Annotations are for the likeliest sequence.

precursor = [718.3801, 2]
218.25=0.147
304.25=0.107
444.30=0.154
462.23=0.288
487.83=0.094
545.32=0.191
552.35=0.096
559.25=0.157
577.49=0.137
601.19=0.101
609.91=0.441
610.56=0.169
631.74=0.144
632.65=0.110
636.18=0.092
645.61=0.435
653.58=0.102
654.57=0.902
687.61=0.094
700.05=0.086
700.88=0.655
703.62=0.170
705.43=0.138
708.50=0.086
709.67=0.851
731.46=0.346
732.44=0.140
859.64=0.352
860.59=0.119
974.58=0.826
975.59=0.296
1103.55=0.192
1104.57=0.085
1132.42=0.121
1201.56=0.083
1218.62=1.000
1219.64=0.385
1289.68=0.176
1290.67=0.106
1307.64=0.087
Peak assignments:
mz,ion
218.25,y2
304.25,b2
444.30,y4-H2O
462.23,y4
487.83,b8++
545.32,b4
552.35,b9++
559.25,y5-H2O
609.91,b10++
705.43,y6
709.67,prec-H2O++
731.46,b6
732.44,b6 iso1
859.64,b7
860.59,b7 iso1
974.58,b8
975.59,b8 iso1
1103.55,b9
1104.57,b9 iso1
1201.56,b10-NH3
1218.62,b10
1219.64,b10 iso1
1289.68,b11
1290.67,b11 iso1
Peptide matches:
#1 FRLQSVKDEDAK: confident
Mods: none
Precursor mass error: -0.7 ppm
Matched intensity: 66%
Bonds covered: 8 of 11
Measured neutral mass: 1434.746 Da
Stretches of unproven order: F1-R2, L3-Q4, S5-V6

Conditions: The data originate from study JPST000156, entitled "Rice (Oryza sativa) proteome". Source species: Oryza sativa. Conditions of this sample: material: undifferentiated cultured cells; extract: tryptic digest. The protease here was trypsin. MS used: LTQ Orbitrap. Fragments were measured at unit resolution, so match them within 0.5 m/z.